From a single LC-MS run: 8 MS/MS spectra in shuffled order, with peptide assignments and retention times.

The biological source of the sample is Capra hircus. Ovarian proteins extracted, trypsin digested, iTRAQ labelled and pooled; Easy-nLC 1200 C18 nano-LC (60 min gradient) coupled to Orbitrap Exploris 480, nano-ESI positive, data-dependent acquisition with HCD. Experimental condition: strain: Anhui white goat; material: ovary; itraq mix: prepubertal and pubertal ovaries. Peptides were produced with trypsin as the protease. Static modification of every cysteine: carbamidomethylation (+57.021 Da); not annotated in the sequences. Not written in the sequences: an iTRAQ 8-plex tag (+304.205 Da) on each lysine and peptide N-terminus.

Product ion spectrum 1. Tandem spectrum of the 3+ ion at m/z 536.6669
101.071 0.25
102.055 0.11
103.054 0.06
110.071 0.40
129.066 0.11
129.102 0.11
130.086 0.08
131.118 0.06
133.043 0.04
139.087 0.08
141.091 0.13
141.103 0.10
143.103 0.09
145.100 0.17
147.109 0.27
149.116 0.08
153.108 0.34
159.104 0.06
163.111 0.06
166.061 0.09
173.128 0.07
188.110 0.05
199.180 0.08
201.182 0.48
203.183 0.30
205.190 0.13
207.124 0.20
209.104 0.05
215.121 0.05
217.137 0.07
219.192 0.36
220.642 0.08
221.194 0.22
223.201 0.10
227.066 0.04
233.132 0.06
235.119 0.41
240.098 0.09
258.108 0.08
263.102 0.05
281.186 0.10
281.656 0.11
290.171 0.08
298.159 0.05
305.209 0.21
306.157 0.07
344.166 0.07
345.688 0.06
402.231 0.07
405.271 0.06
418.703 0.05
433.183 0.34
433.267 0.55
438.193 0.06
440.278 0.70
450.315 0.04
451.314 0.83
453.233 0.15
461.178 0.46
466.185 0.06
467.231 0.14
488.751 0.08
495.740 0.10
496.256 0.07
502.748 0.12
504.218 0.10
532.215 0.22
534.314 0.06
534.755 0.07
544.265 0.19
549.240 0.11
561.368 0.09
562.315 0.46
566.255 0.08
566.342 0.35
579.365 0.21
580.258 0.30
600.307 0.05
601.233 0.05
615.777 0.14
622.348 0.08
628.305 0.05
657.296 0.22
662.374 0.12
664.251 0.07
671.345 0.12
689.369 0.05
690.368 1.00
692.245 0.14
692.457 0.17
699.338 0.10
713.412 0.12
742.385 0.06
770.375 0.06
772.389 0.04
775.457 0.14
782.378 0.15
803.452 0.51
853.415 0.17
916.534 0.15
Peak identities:
451.31	y1 +K
692.46	y3 +LQ
433.27	b1 +Q
562.32	b2 +E
690.37	b3 +Q
803.45	b4 +L
916.53	b5 +L
579.37	y7-18^2+
405.27	a1
534.31	a2
662.37	a3
775.46	a4
101.07	imm(Q)
102.06	imm(E)
305.21	cleaved tag
Putative peptide: QEQLLLQK (confidence 0.98)
Recorded at 37.4 min

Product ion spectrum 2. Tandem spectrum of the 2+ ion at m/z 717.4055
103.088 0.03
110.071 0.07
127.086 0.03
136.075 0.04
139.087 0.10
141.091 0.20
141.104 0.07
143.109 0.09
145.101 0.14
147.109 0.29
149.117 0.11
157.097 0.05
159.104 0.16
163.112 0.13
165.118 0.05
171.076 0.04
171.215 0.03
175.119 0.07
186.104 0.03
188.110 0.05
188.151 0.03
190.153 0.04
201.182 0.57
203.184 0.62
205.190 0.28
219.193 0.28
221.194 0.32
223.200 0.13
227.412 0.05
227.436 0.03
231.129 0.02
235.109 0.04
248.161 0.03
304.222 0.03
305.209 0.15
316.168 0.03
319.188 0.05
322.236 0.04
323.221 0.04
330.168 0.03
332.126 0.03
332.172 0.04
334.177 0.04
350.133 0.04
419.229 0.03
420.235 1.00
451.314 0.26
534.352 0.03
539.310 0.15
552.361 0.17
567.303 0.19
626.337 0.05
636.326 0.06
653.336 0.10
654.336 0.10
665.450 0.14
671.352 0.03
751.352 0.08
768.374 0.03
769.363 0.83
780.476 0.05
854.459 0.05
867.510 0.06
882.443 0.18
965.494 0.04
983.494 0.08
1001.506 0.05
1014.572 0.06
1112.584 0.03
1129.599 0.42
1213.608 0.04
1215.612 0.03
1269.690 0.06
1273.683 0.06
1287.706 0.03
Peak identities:
451.31	y1 +K
552.36	y2 +T
665.45	y3 +I
780.48	y4 +D
867.51	y5 +S
1014.57	y6 +F
420.24	b1 +D
567.30	b2 +F
654.34	b3 +S
769.36	b4 +D
882.44	b5 +I
983.49	b6 +T
534.35	y2-18
636.33	b3-18
751.35	b4-18
965.49	b6-18
539.31	a2
626.34	a3
350.13	int FSD
305.21	cleaved tag
Putative peptide: DFSDITK (confidence 0.99)
Recorded at 34.8 min

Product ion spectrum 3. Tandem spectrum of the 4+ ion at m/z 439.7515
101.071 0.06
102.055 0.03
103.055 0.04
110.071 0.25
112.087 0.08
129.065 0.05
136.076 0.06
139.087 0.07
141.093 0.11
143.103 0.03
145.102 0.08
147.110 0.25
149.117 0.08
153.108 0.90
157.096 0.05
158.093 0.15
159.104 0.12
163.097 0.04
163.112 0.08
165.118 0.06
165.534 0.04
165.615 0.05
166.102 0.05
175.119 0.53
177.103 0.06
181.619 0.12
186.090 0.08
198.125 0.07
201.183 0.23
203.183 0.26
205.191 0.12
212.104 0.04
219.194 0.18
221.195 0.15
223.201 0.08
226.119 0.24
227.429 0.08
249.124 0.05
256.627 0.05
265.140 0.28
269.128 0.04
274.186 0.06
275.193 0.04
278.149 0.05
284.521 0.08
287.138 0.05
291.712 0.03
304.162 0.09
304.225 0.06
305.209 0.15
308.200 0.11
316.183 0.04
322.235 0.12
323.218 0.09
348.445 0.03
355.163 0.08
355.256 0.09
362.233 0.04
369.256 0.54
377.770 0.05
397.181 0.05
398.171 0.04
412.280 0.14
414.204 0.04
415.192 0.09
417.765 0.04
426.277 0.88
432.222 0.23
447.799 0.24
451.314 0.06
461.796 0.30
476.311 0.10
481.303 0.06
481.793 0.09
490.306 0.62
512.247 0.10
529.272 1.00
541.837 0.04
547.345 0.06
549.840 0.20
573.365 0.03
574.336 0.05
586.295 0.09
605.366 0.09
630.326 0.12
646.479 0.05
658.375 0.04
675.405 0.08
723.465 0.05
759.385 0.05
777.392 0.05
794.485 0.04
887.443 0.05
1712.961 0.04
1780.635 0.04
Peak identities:
175.12	y1 +R
304.16	y2 +E
432.22	y3 +Q
529.27	y4 +P
265.14	y4^2+
630.33	y5 +T
777.39	y6 +F
369.26	b1^2+ +K
426.28	b2^2+ +N
461.80	b3^2+ +A
490.31	b4^2+ +G
158.09	y1-17
287.14	y2-17
414.20	y3-18
415.19	y3-17
512.25	y4-17
256.63	y4-17^2+
759.39	y6-18
887.44	y8-18
417.77	b2-17^2+
481.30	b4-18^2+
481.79	b4-17^2+
605.37	b6-18^2+
129.07	int AG
198.13	int PQ-28
226.12	int PQ
249.12	int FT
355.16	int PQE
101.07	imm(Q)
102.06	imm(E)
112.09	imm(R-17)
Putative peptide: KNAGFTPQER (confidence 0.99)
Recorded at 24.5 min

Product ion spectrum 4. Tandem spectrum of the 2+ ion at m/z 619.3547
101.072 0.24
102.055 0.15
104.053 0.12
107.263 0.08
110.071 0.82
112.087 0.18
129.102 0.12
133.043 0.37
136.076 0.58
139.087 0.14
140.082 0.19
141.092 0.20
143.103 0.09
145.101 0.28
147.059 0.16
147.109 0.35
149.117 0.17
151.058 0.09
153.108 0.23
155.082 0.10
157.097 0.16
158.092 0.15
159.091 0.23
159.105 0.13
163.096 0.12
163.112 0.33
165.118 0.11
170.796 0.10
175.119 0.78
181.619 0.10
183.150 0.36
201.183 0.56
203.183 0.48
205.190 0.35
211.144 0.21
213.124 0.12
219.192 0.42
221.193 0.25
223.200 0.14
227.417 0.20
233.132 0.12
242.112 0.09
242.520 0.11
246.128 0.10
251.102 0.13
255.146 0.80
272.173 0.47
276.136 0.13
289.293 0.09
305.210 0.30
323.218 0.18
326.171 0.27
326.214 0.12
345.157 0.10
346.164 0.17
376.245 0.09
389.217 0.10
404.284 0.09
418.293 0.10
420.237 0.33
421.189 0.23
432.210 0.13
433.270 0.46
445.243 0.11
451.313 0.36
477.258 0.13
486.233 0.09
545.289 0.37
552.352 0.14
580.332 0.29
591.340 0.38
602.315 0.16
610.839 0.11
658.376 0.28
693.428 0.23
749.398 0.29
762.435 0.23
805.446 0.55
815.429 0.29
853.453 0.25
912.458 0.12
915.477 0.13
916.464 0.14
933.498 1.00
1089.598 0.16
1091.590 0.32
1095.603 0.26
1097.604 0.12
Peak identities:
175.12	y1 +R
272.17	y2 +P
545.29	y4 +CI
658.38	y5 +L
805.45	y6 +F
433.27	b1 +Q
580.33	b2 +F
693.43	b3 +L
853.45	b4 +C
158.09	y1-17
255.15	y2-17
552.35	a2
610.84	prec-17^2+
421.19	int FLC
101.07	imm(Q)
112.09	imm(R-17)
133.04	imm(C(cam))
Putative peptide: QFLCIPR (confidence 0.98)
Recorded at 42.5 min

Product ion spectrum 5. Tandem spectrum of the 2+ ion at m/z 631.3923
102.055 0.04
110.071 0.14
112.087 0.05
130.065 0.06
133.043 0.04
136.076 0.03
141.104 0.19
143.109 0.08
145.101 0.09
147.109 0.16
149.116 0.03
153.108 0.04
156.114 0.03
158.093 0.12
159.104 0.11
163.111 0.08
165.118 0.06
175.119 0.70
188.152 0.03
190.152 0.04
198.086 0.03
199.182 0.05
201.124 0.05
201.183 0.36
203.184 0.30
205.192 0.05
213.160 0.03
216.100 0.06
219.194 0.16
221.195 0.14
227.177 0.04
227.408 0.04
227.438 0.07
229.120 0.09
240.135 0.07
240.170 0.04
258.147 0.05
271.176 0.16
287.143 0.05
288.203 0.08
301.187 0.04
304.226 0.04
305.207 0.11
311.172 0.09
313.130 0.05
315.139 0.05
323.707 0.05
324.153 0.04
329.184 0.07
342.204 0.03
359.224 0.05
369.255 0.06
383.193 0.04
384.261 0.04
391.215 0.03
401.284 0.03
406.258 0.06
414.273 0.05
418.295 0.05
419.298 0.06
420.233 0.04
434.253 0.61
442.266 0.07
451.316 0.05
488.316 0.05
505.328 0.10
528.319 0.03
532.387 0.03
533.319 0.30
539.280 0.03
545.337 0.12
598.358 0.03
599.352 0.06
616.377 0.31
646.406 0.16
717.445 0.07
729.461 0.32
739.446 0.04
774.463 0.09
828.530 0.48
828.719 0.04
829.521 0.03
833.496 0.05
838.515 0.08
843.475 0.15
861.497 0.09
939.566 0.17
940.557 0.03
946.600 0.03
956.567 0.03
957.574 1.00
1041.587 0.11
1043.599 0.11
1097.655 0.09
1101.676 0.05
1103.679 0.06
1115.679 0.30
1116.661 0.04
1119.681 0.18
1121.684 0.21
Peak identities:
175.12	y1 +R
288.20	y2 +L
401.28	y3 +L
488.32	y4 +S
545.34	y5 +G
616.38	y6 +A
729.46	y7 +I
828.53	y8 +V
434.25	b1 +E
533.32	b2 +V
646.41	b3 +I
717.45	b4 +A
774.46	b5 +G
861.50	b6 +S
158.09	y1-17
271.18	y2-17
384.26	y3-17
528.32	y5-17
598.36	y6-18
599.35	y6-17
843.48	b6-18
956.57	b7-18
406.26	a1
505.33	a2
833.50	a6
240.14	int GSL-18
258.15	int GSL
329.18	int IAGS
102.06	imm(E)
112.09	imm(R-17)
Putative peptide: EVIAGSLLR (confidence 0.99)
Recorded at 44.5 min

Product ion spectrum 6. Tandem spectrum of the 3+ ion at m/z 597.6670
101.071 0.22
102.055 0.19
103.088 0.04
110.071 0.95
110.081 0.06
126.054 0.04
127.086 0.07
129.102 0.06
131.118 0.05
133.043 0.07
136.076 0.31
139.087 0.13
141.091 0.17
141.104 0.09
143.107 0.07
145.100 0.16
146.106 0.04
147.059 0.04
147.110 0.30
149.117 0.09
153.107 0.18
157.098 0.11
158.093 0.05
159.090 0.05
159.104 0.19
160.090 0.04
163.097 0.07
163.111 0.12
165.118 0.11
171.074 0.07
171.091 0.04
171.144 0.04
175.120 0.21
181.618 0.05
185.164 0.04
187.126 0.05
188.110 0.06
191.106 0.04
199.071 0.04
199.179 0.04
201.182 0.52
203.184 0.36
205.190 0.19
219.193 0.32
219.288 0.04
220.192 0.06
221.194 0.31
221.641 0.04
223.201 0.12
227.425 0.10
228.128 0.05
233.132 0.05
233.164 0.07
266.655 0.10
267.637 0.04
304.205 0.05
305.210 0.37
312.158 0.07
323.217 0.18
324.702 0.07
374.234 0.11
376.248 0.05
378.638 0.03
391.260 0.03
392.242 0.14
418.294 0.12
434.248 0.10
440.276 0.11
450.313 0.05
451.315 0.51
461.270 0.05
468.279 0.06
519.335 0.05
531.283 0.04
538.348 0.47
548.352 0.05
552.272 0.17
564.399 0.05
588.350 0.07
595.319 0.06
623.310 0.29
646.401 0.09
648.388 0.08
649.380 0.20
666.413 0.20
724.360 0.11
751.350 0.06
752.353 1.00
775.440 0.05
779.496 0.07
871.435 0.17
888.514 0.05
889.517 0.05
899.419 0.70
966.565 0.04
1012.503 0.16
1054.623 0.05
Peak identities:
451.32	y1 +K
538.35	y2 +S
666.41	y3 +Q
779.50	y4 +I
392.24	b1 +S
552.27	b2 +C
623.31	b3 +A
752.35	b4 +E
899.42	b5 +F
1012.50	b6 +L
648.39	y3-18
649.38	y3-17
324.70	y3-18^2+
595.32	a3
724.36	a4
101.07	imm(Q)
102.06	imm(E)
133.04	imm(C(cam))
305.21	cleaved tag
Putative peptide: SCAEFLIQSK (confidence 0.99)
Recorded at 39.6 min

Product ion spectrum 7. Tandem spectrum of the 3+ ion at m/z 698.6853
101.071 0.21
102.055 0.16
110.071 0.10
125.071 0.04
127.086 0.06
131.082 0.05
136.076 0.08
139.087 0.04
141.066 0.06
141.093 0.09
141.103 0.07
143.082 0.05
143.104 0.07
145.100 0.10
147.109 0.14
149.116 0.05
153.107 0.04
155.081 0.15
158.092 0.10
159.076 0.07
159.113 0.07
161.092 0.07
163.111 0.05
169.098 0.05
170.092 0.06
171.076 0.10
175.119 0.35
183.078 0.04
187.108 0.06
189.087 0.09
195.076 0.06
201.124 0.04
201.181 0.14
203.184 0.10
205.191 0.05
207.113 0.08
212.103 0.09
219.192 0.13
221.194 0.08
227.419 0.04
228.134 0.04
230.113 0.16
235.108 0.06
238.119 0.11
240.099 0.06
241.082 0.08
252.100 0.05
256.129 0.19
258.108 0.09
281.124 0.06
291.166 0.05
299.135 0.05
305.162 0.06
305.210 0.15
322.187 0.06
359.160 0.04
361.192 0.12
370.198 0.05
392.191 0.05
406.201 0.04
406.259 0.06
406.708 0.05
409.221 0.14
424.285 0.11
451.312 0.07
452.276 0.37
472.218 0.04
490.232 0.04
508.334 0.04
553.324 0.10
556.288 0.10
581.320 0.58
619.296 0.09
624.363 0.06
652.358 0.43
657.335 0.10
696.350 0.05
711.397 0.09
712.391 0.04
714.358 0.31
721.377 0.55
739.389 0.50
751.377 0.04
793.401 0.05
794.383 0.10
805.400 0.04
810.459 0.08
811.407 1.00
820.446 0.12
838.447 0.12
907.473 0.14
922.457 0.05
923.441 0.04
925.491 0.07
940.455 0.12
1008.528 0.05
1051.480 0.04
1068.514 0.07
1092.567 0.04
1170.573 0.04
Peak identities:
175.12	y1 +R
322.19	y2 +F
409.22	y3 +S
556.29	y4 +F
657.34	y5 +T
714.36	y6 +G
811.41	y7 +P
406.20	y7^2+
940.46	y8 +E
1068.51	y9 +Q
452.28	b1 +F
581.32	b2 +E
652.36	b3 +A
739.39	b4 +S
838.45	b5 +V
925.49	b6 +S
158.09	y1-17
305.16	y2-17
392.19	y3-17
696.35	y6-18
793.40	y7-18
794.38	y7-17
922.46	y8-18
923.44	y8-17
1051.48	y9-17
721.38	b4-18
820.45	b5-18
907.47	b6-18
1008.53	b7-18
424.29	a1
553.32	a2
624.36	a3
711.40	a4
810.46	a5
127.09	int PG-28
131.08	int AS-28
141.07	int AS-18
155.08	int PG
159.08	int AS
159.11	int SV-28
161.09	int ST-28
169.10	int SV-18
171.08	int ST-18
187.11	int SV
189.09	int ST
207.11	int FS-28
212.10	int TQ-18
230.11	int TQ
235.11	int FS
238.12	int PGT-18
240.10	int QE-18
256.13	int PGT
258.11	int QE
490.23	int PGTFS
101.07	imm(Q)
102.06	imm(E)
305.21	cleaved tag
Putative peptide: FEASVSTQEPGTFSFR (confidence 0.99)
Recorded at 47.4 min

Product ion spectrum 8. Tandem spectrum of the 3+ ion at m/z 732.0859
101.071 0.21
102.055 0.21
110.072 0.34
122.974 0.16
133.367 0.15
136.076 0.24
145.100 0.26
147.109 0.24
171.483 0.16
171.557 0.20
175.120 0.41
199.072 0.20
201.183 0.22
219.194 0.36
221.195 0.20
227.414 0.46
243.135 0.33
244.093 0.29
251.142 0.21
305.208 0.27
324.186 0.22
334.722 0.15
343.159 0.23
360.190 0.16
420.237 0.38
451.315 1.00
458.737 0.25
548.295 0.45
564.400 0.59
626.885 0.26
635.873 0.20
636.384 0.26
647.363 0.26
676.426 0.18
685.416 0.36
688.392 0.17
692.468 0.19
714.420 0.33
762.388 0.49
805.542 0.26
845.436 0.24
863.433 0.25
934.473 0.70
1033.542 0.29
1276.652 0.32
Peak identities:
451.32	y1 +K
564.40	y2 +L
805.54	y4 +LQ
420.24	b1 +D
548.30	b2 +Q
647.36	b3 +V
762.39	b4 +D
863.43	b5 +T
934.47	b6 +A
1033.54	b7 +V
845.44	b5-18
244.09	int QD
343.16	int QVD
101.07	imm(Q)
305.21	cleaved tag
Putative peptide: DQVDTAVQDLLQLK (confidence 0.99)
Recorded at 56.5 min